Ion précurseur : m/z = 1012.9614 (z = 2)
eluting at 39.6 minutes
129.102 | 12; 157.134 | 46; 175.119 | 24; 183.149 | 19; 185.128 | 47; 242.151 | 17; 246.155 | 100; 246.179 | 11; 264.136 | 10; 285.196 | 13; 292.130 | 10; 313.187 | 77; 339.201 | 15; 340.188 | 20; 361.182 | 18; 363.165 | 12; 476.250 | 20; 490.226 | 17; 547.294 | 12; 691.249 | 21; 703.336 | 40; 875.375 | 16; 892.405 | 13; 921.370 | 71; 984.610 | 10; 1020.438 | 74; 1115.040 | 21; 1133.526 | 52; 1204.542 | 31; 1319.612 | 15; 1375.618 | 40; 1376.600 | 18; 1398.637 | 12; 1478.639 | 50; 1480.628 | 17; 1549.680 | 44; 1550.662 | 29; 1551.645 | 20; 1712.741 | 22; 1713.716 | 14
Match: ALQYACGNALVCDNVEDAR
Certainty: 99%
Could also be: none close
Elemental formula: C83H133N25O30S2
Calculated mass: 2023.9092 Da
Intensity explained: 75%
Bonds covered: 13 of 18
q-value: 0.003
Protein's organism: Homo sapiens
Order not shown by the fragments: A1-L2, G7-A9, C12-D13, N14-V15
Fragment ions: [(175.119, "y1"), (246.155, "y2"), (361.182, "y3"), (490.226, "y4"), (703.336, "y6"), (921.370, "y8"), (1020.438, "y9"), (1133.526, "y10"), (1375.618, "y13"), (1478.639, "y14"), (1549.680, "y15"), (1712.741, "y16"), (185.128, "b2"), (313.187, "b3"), (476.250, "b4"), (547.294, "b5"), (892.405, "b9"), (875.375, "b9-NH3"), (157.134, "a2"), (285.196, "a3"), (242.151, "int LQ"), (264.136, "int QY-CO"), (292.130, "int QY"), (363.165, "int QYA")]

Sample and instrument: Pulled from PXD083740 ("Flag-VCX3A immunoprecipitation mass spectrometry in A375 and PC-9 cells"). Species of origin: Homo sapiens. Recorded for this sample: material: nuclear extract; genotype: doxycycline-inducible 3xFlag-VCX3A; extract: anti-Flag immunoprecipitate. Digest: trypsin. Note that the data were acquired on Q Exactive HF with HCD fragmentation.